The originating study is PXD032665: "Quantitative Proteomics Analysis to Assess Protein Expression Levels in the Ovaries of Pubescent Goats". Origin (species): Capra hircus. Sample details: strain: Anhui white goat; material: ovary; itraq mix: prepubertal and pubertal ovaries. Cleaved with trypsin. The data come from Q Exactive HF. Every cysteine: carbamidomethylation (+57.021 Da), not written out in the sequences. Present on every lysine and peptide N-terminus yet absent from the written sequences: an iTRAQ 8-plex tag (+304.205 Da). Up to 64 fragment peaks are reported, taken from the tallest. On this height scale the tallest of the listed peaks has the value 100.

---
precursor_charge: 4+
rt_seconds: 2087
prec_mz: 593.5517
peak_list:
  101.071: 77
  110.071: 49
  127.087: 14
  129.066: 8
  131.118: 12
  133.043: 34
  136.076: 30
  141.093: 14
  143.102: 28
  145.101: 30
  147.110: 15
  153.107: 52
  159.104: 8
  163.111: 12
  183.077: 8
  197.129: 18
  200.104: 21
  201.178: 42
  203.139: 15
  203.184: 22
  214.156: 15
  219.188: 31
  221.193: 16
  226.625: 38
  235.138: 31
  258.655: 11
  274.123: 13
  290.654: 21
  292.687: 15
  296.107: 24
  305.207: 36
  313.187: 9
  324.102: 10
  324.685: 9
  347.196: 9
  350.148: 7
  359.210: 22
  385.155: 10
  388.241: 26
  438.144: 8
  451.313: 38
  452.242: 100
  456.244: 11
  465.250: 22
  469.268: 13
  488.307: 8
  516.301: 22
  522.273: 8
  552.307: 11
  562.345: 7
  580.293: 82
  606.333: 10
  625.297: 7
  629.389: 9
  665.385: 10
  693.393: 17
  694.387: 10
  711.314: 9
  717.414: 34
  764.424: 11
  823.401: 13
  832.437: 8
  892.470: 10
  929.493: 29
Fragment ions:
* 451.313 = y1+ +K
* 717.414 = y3+ +HE
* 359.210 = y3++
* 832.437 = y4+ +D
* 929.493 = y5+ +P
* 465.250 = y5++
* 522.273 = y6++ +N
* 452.242 = b1+ +M(ox)
* 580.293 = b2+ +Q
* 693.393 = b3+ +L
* 764.424 = b4+ +A
* 892.470 = b5+ +Q
* 562.345 = y2-H2O+
* 456.244 = y5-H2O++
* 516.301 = b2-CH4SO+
* 629.389 = b3-CH4SO+
* 552.307 = a2+
* 665.385 = a3+
* 313.187 = internal-QLA
* 438.144 = internal-CYN
* 101.071 = Q immonium
* 110.071 = H immonium
* 133.043 = C(cam) immonium
* 136.076 = Y immonium
Matches: {"M(ox)QLAQLCYNPDHEK": "99%"}
Mods: oxidation on M1
Elemental formula: C88[13C]14H163N27[15N]2O31S2
Calculated monoisotopic mass: 2370.1922 Da
Backbone bonds with an ion: 10 of 13
Order not fixed by the main ion series: L6-Y8, H12-E13